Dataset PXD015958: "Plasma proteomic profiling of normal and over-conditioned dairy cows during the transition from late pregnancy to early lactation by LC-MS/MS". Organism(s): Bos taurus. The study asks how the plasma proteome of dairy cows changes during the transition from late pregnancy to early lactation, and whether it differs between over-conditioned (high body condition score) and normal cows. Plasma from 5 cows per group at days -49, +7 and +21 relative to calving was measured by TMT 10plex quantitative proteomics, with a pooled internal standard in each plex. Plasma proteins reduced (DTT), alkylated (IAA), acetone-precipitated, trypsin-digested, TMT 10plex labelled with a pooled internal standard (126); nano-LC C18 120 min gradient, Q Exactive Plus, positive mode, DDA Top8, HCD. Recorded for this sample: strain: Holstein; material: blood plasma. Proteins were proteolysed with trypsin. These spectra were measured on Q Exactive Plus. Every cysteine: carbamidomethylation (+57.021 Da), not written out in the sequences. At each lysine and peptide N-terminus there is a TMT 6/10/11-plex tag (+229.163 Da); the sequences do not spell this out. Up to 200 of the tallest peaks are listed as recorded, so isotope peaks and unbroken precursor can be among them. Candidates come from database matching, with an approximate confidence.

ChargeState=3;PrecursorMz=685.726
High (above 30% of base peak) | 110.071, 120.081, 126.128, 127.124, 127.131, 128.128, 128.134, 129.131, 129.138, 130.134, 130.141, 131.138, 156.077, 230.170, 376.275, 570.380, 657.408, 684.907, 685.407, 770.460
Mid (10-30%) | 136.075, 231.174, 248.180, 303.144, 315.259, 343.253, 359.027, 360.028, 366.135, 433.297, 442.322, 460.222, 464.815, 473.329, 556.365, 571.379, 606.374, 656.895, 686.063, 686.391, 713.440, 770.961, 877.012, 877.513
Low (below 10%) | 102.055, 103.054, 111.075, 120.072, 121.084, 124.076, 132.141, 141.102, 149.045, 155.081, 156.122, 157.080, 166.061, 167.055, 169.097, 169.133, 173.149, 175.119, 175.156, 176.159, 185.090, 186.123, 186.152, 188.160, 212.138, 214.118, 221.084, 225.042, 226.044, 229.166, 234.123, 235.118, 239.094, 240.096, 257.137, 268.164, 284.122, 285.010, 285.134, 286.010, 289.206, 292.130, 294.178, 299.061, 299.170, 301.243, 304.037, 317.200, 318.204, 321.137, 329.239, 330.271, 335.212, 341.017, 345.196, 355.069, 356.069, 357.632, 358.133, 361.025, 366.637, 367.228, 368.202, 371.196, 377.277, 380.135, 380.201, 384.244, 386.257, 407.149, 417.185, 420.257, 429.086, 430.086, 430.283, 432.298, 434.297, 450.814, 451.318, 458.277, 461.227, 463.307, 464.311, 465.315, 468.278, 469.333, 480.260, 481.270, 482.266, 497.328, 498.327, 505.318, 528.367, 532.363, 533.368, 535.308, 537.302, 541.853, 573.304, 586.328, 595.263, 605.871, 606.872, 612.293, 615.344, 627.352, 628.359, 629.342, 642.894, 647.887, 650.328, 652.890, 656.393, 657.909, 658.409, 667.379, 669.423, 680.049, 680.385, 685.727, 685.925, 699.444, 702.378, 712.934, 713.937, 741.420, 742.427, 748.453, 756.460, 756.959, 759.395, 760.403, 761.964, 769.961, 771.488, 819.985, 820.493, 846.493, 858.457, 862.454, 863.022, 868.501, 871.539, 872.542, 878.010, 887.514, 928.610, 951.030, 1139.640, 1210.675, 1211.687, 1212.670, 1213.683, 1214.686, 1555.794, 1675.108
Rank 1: VELKPGETLNVNFH [confident, 99%]
Mods: only the fixed ones | Bonds covered: 11 of 13 | From protein: Complement C3 (C3, Q2UVX4) | Protein positions: 461-474 | Neutral mass: 2054.156 Da
Peaks accounted for: 230.170 [whole tag] | 110.071 [immonium H] | 156.077 [y1] | 129.131 [reporter ion] | 130.134 [reporter ion] | 128.134 [reporter ion] | 131.138 [reporter ion] | 127.131 [reporter ion] | 130.141 [reporter ion] | 126.128 [reporter ion] | 129.138 [reporter ion] | 128.128 [reporter ion] | 127.124 [reporter ion] | 120.081 [immonium F] | 770.460 [b10++] | 770.961 [b10++ isotope] | 464.815 [b4++] | 713.440 [b9++] | 656.895 [b8++] | 231.174 [whole tag isotope] | 877.012 [b12++] | 606.374 [b7++] | 877.513 [b12++ isotope] | 303.144 [y2] | 458.277 [b2] | 820.493 [b11++ isotope] | 285.134 [y2-H2O] | 819.985 [b11++] | 647.887 [b8-H2O++] | 329.239 [b1] | 680.385 [precursor-NH3+++ isotope] | 465.315 [b4++ isotope] | 132.141 [reporter ion isotope] | 713.937 [b9++ isotope] | 612.293 [int. PGETLN] | 680.049 [precursor-NH3+++] | 606.872 [b7++ isotope] | 685.727 [precursor+++] | 878.010 [b12++ 2nd isotope] | 417.185 [y3] | 928.610 [b4] | 121.084 [immonium F isotope] | 868.501 [b12-NH3++] | 157.080 [y1 isotope] | 111.075 [immonium H isotope] | 430.283 [a2] | 301.243 [a1] | 541.853 [b6++] | 284.122 [int. PGE] | 102.055 [immonium E]